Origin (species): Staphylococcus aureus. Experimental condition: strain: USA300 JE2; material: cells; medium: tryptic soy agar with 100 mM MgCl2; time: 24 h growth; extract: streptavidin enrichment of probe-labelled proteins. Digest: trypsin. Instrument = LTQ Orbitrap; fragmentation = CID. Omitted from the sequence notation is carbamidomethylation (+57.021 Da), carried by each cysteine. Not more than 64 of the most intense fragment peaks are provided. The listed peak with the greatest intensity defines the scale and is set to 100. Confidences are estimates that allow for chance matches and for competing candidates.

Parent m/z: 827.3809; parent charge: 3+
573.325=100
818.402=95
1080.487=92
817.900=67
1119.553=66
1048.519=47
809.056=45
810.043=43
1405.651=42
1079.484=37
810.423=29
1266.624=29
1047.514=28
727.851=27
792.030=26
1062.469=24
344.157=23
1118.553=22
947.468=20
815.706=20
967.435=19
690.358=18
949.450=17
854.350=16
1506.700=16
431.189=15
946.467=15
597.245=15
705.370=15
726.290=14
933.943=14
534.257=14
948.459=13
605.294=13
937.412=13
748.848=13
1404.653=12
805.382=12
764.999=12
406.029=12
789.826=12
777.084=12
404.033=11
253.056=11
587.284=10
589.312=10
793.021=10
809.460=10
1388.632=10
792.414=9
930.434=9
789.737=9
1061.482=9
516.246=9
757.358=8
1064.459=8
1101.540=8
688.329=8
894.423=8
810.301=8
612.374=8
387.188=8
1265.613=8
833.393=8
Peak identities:
597.25 y4
726.29 y5
854.35 y6
967.44 y7
937.41 y14++
757.36 b12++
589.31 b5-H2O
748.85 b12-NH3++
805.38 b13-NH3++
933.94 b15-NH3++
Top candidate: QIEVHPYFNQQELQEFCDR
Chance of being right: 0.90
Other contenders: none close
Modified residues: only the fixed ones; Monoisotopic mass: 2479.1227 Da; Mass error: -0.7 ppm; Explained intensity: 10%; Bond coverage: 5 of 18; Measured neutral mass: 2479.121 Da; Peptide ends: one end was not made by the enzyme